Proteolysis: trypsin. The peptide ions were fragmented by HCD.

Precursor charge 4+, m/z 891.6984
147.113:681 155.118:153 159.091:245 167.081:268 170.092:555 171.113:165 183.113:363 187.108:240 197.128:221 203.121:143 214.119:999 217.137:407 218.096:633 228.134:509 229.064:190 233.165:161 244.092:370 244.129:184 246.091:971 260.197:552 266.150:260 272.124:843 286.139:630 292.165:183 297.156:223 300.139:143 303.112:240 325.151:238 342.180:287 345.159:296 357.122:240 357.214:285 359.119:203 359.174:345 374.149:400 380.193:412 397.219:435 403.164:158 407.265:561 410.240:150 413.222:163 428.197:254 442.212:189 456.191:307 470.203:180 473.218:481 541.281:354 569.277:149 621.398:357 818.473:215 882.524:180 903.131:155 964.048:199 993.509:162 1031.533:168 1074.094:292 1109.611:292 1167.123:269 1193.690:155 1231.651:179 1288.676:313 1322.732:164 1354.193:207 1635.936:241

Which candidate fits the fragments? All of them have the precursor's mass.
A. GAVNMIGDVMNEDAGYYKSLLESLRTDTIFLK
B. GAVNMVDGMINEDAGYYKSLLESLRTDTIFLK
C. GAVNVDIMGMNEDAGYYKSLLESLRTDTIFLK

Candidate A. The number of matched b and y ions is 21 for A, 18 for B and 19 for C.

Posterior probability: 0.99
Identified fragments:
y1	147.113
b3	228.134
DAG internal	244.092
y2	260.197
GDV internal	272.124
IGD internal	286.139
b4-NH3	325.151
b4	342.180
VNM internal	345.159
NED internal	359.119
NMI internal	359.174
GDVM internal	403.164
y3	407.265
y7-H2O^2	410.240
b5-NH3	456.191
b5	473.218
b6-NH3	569.277
y5	621.398
y14^2	818.473
y15^2	882.524
y23^3	903.131
y16^2	964.048
y26^3	993.509
y18^2	1074.094
y19^2	1109.611
y20^2	1167.123
y10	1193.690
y21^2	1231.651
y22^2	1288.676
y11	1322.732
y23^2	1354.193
y14	1635.936